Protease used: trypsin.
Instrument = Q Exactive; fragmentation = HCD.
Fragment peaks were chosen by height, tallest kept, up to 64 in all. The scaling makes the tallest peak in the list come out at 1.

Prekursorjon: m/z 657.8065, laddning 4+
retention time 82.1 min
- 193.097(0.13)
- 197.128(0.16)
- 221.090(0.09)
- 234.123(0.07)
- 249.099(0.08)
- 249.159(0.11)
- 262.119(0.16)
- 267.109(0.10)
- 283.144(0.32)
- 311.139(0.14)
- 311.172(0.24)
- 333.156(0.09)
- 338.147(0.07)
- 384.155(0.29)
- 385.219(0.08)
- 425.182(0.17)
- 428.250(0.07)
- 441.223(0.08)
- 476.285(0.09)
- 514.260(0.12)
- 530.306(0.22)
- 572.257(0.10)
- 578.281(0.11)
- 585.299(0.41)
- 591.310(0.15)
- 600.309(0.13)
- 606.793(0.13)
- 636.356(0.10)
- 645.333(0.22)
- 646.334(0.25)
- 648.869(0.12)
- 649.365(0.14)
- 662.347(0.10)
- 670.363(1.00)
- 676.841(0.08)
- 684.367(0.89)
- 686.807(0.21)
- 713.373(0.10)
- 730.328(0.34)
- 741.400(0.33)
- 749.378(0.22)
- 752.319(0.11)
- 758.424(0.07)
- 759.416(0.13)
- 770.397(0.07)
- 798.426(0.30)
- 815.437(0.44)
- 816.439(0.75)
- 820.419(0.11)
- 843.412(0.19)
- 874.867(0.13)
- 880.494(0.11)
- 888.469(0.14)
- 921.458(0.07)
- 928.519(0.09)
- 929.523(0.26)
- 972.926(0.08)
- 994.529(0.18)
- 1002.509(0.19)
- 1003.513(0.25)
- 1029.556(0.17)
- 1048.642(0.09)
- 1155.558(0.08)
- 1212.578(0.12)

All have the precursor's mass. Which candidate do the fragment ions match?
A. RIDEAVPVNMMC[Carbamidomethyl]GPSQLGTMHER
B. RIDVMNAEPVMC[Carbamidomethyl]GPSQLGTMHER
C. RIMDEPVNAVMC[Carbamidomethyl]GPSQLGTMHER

A, peptide RIDEAVPVNMMC[Carbamidomethyl]GPSQLGTMHER. Series b and y, matched ions: 18 for A, 11 for B and 10 for C.

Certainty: confident
Fragment matches: {"311.172": "int PVN", "385.219": "b3", "441.223": "y3", "514.260": "b4", "572.257": "y4", "578.281": "y10 2+", "585.299": "b5", "606.793": "y11 2+", "684.367": "b6", "686.807": "y12 2+", "730.328": "y6", "752.319": "y13 2+", "843.412": "y7", "874.867": "y15 2+", "880.494": "b8", "972.926": "y17 2+", "994.529": "b9", "1155.558": "y10", "1212.578": "y11"}